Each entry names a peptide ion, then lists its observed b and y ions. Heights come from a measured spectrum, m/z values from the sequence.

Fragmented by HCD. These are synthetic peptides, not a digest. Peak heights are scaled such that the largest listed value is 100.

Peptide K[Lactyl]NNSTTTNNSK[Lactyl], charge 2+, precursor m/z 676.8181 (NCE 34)
315.166 (100.0) = b2
420.209 (60.0) = y3
429.209 (14.6) = b3
516.241 (7.1) = b4
617.289 (10.3) = b5
819.384 (5.7) = b7
1047.470 (14.9) = b9

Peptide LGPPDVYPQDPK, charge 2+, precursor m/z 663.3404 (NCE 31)
147.113 (23.9) = y1
171.113 (18.0) = b2
244.166 (100.0) = y2
268.166 (3.6) = b3
359.193 (12.2) = y3
480.245 (4.7) = b5
481.235 (0.8) = y8 2+
487.251 (1.1) = y4
529.761 (11.1) = y9 2+
578.288 (52.1) = y10 2+
584.304 (33.4) = y5
742.377 (4.4) = b7
747.367 (15.1) = y6
846.436 (5.1) = y7
961.463 (5.3) = y8
1058.515 (28.5) = y9
1082.515 (1.9) = b10
1155.568 (1.0) = y10
1179.568 (1.9) = b11
1212.589 (1.7) = y11

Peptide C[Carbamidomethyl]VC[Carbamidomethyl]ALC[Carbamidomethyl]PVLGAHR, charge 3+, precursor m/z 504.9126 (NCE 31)
156.593 (0.5) = y2 2+
175.119 (65.7) = y1
192.111 (2.7) = y3 2+
220.622 (2.5) = y4 2+
260.106 (20.4) = b2
312.178 (5.2) = y2
326.698 (0.4) = y6 2+
375.224 (23.7) = y7 2+
420.137 (14.7) = b3
440.236 (86.0) = y4
455.240 (12.7) = y8 2+
491.174 (30.5) = b4
553.320 (100.0) = y5
604.258 (26.7) = b5
627.316 (4.6) = y11 2+
652.389 (20.1) = y6
749.442 (73.2) = y7
764.289 (21.1) = b6
861.342 (2.3) = b7
909.472 (4.5) = y8
1022.556 (5.0) = y9
1093.594 (0.2) = y10

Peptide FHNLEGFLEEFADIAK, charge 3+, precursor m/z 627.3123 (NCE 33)
147.113 (17.1) = y1
218.150 (34.9) = y2
285.135 (34.7) = b2
331.234 (28.6) = y3
332.687 (5.7) = y6 2+
349.666 (1.7) = b6 2+
399.178 (27.4) = b3
423.201 (3.2) = b7 2+
446.261 (32.5) = y4
479.743 (1.8) = b8 2+
512.262 (14.9) = b4
517.298 (49.2) = y5
518.271 (3.5) = y9 2+
641.304 (17.6) = b5
664.366 (68.1) = y6
698.326 (49.4) = b6
793.409 (64.5) = y7
845.394 (100.0) = b7
922.452 (68.1) = y8
958.478 (22.0) = b8
1035.536 (12.8) = y9
1087.521 (9.5) = b9
1216.563 (6.4) = b10
1239.626 (0.8) = y11

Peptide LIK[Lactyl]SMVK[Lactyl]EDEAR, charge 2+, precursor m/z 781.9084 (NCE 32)
175.119 (98.9) = y1
227.175 (12.8) = b2
246.156 (25.7) = y2
375.199 (17.6) = y3
427.292 (19.2) = b3
490.226 (16.6) = y4
514.324 (3.9) = b4
525.250 (17.9) = y8 2+
537.299 (18.3) = b8 2+
619.268 (38.5) = y5
668.824 (7.3) = y10 2+
744.432 (3.6) = b6
819.384 (49.4) = y6
918.453 (54.6) = y7
1049.493 (28.5) = y8
1136.525 (100.0) = y9
1336.641 (63.8) = y10

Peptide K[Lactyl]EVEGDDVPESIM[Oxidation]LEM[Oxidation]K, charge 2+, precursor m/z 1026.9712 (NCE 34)
147.113 (27.0) = y1
294.148 (12.5) = y2
330.166 (100.0) = b2
423.191 (17.6) = y3
429.234 (70.3) = b3
558.277 (11.0) = b4
845.352 (16.8) = b7
1109.522 (68.7) = y9
1624.708 (16.6) = y14

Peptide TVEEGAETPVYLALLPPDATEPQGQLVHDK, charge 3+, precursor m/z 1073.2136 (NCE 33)
147.113 (6.8) = y1
201.123 (41.1) = b2
262.140 (5.5) = y2
330.166 (15.9) = b3
399.199 (20.1) = y3
459.209 (6.6) = b4
498.267 (5.5) = y4
516.230 (4.7) = b5
767.878 (6.6) = y14 2+
796.431 (8.0) = y7
816.405 (89.8) = y15 2+
924.490 (4.9) = y8
1013.479 (18.6) = b10
1021.543 (40.4) = y9
1021.549 (40.4) = y19 2+
1150.585 (5.8) = y10
1176.542 (16.1) = b11
1251.633 (7.0) = y11
1322.670 (13.6) = y12
1437.697 (6.5) = y13
1534.750 (13.1) = y14
1631.802 (100.0) = y15
1744.886 (6.1) = y16

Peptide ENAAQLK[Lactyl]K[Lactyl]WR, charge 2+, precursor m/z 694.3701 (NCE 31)
175.119 (100.0) = y1
244.093 (35.7) = b2
315.130 (35.9) = b3
361.198 (46.6) = y2
414.217 (6.2) = b7 2+
437.761 (0.8) = y5 2+
514.226 (10.2) = b5
561.314 (54.3) = y3
572.827 (1.5) = y8 2+
607.314 (2.4) = b9 2+
627.310 (8.0) = b6
761.430 (86.8) = y4
874.515 (69.6) = y5
1002.573 (45.1) = y6
1073.610 (41.3) = y7
1144.647 (24.4) = y8
1213.621 (1.1) = b9
1258.690 (1.1) = y9

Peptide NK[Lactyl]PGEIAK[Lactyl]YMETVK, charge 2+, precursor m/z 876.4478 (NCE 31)
147.113 (19.3) = y1
246.181 (2.5) = y2
315.166 (100.0) = b2
347.229 (18.6) = y3
412.219 (5.9) = b3
469.241 (4.8) = b4
476.271 (11.1) = y4
521.268 (3.1) = y8 2+
573.295 (5.0) = b9 2+
598.283 (6.2) = b5
607.312 (10.8) = y5
638.816 (2.5) = b10 2+
703.337 (9.4) = b11 2+
711.367 (1.6) = b6
719.368 (29.7) = y12 2+
770.375 (24.4) = y6
782.404 (1.0) = b7
803.395 (7.3) = b13 2+
819.426 (5.2) = y13 2+
970.491 (3.2) = y7
1041.529 (25.6) = y8
1154.613 (8.8) = y9
1276.624 (0.8) = b10
1283.655 (3.6) = y10
1340.677 (7.2) = y11
1437.729 (78.5) = y12

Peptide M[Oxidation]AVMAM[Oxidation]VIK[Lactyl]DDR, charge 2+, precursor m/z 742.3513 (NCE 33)
175.119 (75.1) = y1
219.080 (68.2) = b2
290.146 (34.0) = y2
318.148 (100.0) = b3
405.173 (7.1) = y3
449.189 (10.1) = b4
605.289 (27.8) = y4
718.373 (33.2) = y5
817.441 (41.7) = y6
964.477 (21.2) = y7
1035.514 (39.5) = y8
1166.554 (61.5) = y9
1265.623 (19.8) = y10

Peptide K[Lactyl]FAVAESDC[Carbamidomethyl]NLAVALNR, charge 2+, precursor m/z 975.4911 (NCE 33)
175.119 (14.6) = y1
289.162 (7.2) = y2
348.192 (37.9) = b2
402.246 (8.5) = y3
419.229 (100.0) = b3
473.283 (30.4) = y4
518.297 (8.7) = b4
572.352 (12.5) = y5
589.334 (2.4) = b5
643.389 (17.5) = y6
716.846 (1.7) = y13 2+
718.377 (2.2) = b6
756.473 (2.9) = y7
870.516 (7.2) = y8
1361.648 (1.7) = y12

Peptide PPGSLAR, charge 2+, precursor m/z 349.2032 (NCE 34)
175.119 (100.0) = y1
195.113 (2.2) = b2
246.156 (18.6) = y2
252.134 (6.0) = b3
359.240 (31.4) = y3
600.346 (2.0) = y6

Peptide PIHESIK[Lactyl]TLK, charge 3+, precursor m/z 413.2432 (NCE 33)
147.113 (100.0) = y1
174.605 (10.2) = b3 2+
211.144 (15.1) = b2
239.126 (25.0) = b4 2+
260.197 (60.8) = y2
282.642 (26.2) = b5 2+
348.203 (35.3) = b3
361.245 (56.7) = y3
477.246 (23.2) = b4
514.293 (28.0) = y8 2+
561.361 (93.1) = y4
564.278 (44.8) = b5
570.835 (7.0) = y9 2+
674.445 (14.7) = y5
677.362 (15.9) = b6
761.477 (21.3) = y6
890.519 (11.3) = y7

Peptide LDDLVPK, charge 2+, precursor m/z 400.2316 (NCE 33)
147.113 (16.7) = y1
229.118 (12.9) = b2
244.166 (100.0) = y2
343.234 (5.9) = y3
344.145 (34.2) = b3
456.318 (2.9) = y4
457.229 (1.0) = b4
571.345 (5.2) = y5
686.372 (8.8) = y6